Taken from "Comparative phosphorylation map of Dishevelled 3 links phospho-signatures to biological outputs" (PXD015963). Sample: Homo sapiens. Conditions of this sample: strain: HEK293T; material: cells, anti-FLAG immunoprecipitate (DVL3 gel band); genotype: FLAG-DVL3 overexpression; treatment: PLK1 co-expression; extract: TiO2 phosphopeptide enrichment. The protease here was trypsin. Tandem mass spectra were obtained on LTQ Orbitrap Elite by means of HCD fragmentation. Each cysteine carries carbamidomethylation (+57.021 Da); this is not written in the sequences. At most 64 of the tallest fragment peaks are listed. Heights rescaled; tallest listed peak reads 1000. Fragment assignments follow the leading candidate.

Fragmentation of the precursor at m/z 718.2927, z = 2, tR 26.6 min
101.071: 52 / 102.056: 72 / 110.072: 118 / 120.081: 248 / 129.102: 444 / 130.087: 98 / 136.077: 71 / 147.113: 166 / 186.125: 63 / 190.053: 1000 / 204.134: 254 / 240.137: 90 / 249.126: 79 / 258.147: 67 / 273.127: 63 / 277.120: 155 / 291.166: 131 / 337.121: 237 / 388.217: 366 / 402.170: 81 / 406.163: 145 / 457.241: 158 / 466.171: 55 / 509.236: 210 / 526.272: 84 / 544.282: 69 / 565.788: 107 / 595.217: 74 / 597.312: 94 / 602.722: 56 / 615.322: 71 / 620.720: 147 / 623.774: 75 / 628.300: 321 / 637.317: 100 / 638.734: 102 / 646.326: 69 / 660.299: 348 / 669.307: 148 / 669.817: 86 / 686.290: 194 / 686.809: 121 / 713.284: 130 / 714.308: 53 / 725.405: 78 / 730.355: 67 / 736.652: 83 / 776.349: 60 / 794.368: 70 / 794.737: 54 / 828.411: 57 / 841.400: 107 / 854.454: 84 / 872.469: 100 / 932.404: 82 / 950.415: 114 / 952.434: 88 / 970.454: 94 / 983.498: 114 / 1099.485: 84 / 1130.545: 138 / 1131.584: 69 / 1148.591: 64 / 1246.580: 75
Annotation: y1 +K 147.113; y2 +G 204.134; y3 +S 291.166; y4 +P 388.217; y7 +ASS[+79.9663] 713.284; y10 +EEK 1099.485; y11²⁺ +F 623.774; b1 +[+42.0106]-M[+15.9949] 190.053; b2 +F 337.121; b3 +E 466.171; b4 +E 595.217; y1-H2O 129.102; y1-NH3 130.087; y2-H2O 186.125; y5-H3PO4 457.241; y6-H3PO4 544.282; y7-H3PO4 615.322; parent-H3PO4²⁺ 669.307; internal-FEE 406.163; imm(E) 102.056; imm(F) 120.081
Best hit: [+42.0106]-M[+15.9949]FEEKASS[+79.9663]PSGK
Confidence: highly likely, 95%
Modified residues: acetylation on the N-terminus, oxidation on M1 and phosphorylation on S8
Theoretical neutral mass: 1434.5738 Da
Error: -2.1 ppm
Explained intensity: 48%
Backbone bonds with an ion: 9 of 11
Taxon: Homo sapiens
Neutral mass: 1434.571 Da
Order not fixed by the main ion series: A6-S8